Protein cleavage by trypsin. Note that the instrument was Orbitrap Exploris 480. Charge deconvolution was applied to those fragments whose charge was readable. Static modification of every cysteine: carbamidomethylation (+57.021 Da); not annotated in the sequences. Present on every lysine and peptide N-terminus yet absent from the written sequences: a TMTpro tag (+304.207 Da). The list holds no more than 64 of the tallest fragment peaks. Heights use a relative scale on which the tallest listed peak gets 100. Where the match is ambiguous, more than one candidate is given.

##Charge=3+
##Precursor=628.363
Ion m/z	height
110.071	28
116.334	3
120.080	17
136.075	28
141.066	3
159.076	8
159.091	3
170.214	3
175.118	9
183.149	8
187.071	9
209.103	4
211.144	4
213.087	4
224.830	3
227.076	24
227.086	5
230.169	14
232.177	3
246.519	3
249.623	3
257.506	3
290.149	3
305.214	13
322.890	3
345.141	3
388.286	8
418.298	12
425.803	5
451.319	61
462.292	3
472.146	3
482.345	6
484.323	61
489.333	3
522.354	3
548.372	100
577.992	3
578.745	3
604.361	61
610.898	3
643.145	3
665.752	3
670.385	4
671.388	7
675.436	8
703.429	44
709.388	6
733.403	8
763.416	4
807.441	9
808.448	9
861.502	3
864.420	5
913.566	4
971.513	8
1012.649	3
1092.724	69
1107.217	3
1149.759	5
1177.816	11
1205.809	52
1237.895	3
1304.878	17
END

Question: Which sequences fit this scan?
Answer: LADVPIYHADPIVR - 99%

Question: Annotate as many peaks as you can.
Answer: 110.07 imm H, 136.08 imm Y, 175.12 y1, 305.21 whole tag, 418.30 b1, 484.32 y4, 489.33 b2, 604.36 b3, 670.39 y6, 675.44 a4, 703.43 b4, 807.44 y7, 913.57 b6

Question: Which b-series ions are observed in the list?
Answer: b1, b2, b3, b4 and b6.

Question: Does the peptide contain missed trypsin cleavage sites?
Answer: Count: 0.

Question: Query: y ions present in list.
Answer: y1, y4, y6 and y7.

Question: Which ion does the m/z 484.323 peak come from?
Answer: The ion y4 gives the peak at m/z 484.323; it corresponds to the last 4 residues (PIVR), charge 1+.